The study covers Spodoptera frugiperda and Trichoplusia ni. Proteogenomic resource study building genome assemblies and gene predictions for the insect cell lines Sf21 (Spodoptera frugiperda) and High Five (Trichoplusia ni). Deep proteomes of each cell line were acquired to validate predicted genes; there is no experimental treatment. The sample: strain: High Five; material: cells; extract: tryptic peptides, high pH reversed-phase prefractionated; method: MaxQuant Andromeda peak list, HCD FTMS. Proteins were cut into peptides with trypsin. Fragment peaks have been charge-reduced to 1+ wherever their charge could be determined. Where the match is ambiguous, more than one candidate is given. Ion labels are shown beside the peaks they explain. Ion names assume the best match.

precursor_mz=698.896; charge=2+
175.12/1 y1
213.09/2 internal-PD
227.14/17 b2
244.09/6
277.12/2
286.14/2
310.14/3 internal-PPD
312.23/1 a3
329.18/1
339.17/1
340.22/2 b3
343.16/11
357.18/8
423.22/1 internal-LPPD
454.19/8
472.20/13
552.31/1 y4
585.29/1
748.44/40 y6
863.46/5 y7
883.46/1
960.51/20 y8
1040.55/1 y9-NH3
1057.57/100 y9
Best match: [Acetyl]-ALLPPDPVYTIR
ID confidence: confident
Chemical formula: C66H105N15O18; Explained intensity: 78%; Cleavages seen: 7 of 11; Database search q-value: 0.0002; Measured neutral mass: 1395.777 Da; Residues the ladder does not order: A1-L2, P7-V8, Y9-I11